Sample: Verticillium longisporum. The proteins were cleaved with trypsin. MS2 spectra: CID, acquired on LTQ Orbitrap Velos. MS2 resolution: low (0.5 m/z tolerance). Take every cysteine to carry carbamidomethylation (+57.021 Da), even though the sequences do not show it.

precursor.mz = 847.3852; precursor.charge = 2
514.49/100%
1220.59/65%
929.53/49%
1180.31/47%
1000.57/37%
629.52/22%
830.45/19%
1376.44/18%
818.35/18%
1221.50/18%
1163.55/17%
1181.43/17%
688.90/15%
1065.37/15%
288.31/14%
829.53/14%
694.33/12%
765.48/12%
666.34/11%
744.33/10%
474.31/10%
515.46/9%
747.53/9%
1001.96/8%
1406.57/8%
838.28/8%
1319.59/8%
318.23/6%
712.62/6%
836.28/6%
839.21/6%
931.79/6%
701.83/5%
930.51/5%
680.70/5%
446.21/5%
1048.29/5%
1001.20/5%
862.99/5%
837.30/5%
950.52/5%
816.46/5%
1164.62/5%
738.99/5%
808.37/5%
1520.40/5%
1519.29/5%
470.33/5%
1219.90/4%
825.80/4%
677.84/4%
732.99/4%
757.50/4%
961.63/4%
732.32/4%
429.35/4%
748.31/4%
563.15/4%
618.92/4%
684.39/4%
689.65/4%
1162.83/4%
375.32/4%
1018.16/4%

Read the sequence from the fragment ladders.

The precursor m/z of 847.3852 at charge 2+ translates to a neutral mass of 1692.756 Da.

The y series goes from the C-terminus, and its starting value is water plus a proton (19.018):
y2 288.31: +269.29 = a gap, perhaps L/I + R
y4 514.49: +226.18 = a gap, perhaps E + P, or L/I + L/I
y5 629.52: +115.03 = D
y6 744.33: +114.81 = D
y8 929.53: +185.20 = a gap, perhaps A + N, or G + K/Q
y9 1000.57: +71.04 = A
y10 1163.55: +162.98 = Y
y11 1220.59: +57.04 = G
y12 1319.59: +99.00 = V
y13 1376.44: +56.85 = G
MH+ exceeds the last y ion by 317.32, corresponding to a gap, perhaps M + W

b series, read from the N-terminus, beginning at a proton (1.007):
b2 318.23: +317.22 = a gap, perhaps M + W
b3 375.32: +57.09 = G
b4 474.31: +98.99 = V
b6 694.33: +220.02 = a gap, perhaps G + Y
b7 765.48: +71.15 = A
b8 836.28: +70.80 = A
b9 950.52: +114.24 = N
b10 1065.37: +114.85 = D
b11 1180.31: +114.94 = D
b13 1406.57: +226.26 = a gap, perhaps E + P, or L/I + L/I
The last b ion falls 269.18 short of MH+ minus water, which corresponds to a gap, perhaps L/I + R

From these steps alone: <317.22>GVGYAANDD<226.26><269.29>.

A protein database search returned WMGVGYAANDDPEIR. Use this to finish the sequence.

- WM: calculated 317.120, observed 317.22
- PE: calculated 226.095, observed 226.26
- IR: calculated 269.185, observed 269.29
Calculated mass 1692.757 Da; observed 1692.756 Da.

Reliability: confident, 99%
Ions assigned:
- 288.31: y2+
- 514.49: y4+
- 629.52: y5+
- 744.33: y6+
- 929.53: y8+
- 1000.57: y9+
- 1163.55: y10+
- 1220.59: y11+
- 1319.59: y12+
- 1376.44: y13+
- 688.90: y13++
- 318.23: b2+
- 375.32: b3+
- 474.31: b4+
- 694.33: b6+
- 765.48: b7+
- 836.28: b8+
- 950.52: b9+
- 1065.37: b10+
- 1180.31: b11+
- 1406.57: b13+
- 747.53: b7-H2O+
- 818.35: b8-H2O+
- 446.21: a4+
- 666.34: a6+
- 808.37: a8+
- 838.28: p-H2O++
- 515.46: y4+ M+1
- 930.51: y8+ M+1
- 1164.62: y10+ M+1
- 1181.43: b11+ M+1
- 1221.50: y11+ M+1